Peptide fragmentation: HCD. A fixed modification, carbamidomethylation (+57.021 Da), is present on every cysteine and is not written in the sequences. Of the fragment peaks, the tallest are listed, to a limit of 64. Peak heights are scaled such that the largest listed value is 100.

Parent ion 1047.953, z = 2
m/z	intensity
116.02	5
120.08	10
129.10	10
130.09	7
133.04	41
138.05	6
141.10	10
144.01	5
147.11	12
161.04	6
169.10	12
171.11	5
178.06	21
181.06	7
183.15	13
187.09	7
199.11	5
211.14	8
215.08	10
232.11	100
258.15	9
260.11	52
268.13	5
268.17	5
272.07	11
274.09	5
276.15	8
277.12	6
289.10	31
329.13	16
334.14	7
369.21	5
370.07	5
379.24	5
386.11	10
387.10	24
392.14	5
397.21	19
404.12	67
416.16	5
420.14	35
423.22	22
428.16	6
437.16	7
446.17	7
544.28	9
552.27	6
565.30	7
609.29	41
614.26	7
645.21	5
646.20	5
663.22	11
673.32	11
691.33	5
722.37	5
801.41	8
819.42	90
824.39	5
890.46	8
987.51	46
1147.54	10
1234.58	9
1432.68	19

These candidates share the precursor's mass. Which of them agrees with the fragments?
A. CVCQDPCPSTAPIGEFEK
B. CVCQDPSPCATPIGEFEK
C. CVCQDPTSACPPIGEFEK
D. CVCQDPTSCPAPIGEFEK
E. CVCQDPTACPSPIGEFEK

CVCQDPTSCPAPIGEFEK, option D.

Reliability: 0.99
What each peak is: 120.08 -> immonium F, 129.10 -> y1-H2O, 130.09 -> y1-NH3, 133.04 -> a1, 141.10 -> int. PA-CO, 147.11 -> y1, 169.10 -> int. PA, 171.11 -> int. IG, 183.15 -> int. PI-CO, 199.11 -> int. PT, 211.14 -> int. PI, 232.11 -> a2, 258.15 -> y2-H2O, 260.11 -> b2, 268.17 -> int. PIG, 276.15 -> y2, 277.12 -> int. EF, 289.10 -> int. CQ, 329.13 -> int. CPA, 334.14 -> int. GEF, 379.24 -> int. PAPI, 392.14 -> a3, 397.21 -> int. PIGE, 404.12 -> int. CQD, 416.16 -> int. SCPA, 420.14 -> b3, 423.22 -> y3, 446.17 -> int. PTSC, 544.28 -> int. PIGEF, 552.27 -> y4, 565.30 -> int. PAPIGE, 609.29 -> y5, 614.26 -> int. PTSCPA, 645.21 -> b5-H2O, 646.20 -> b5-NH3, 663.22 -> b5, 673.32 -> int. PIGEFE, 722.37 -> y6, 801.41 -> y7-H2O, 819.42 -> y7, 890.46 -> y8, 987.51 -> y9, 1147.54 -> y10, 1234.58 -> y11, 1432.68 -> y13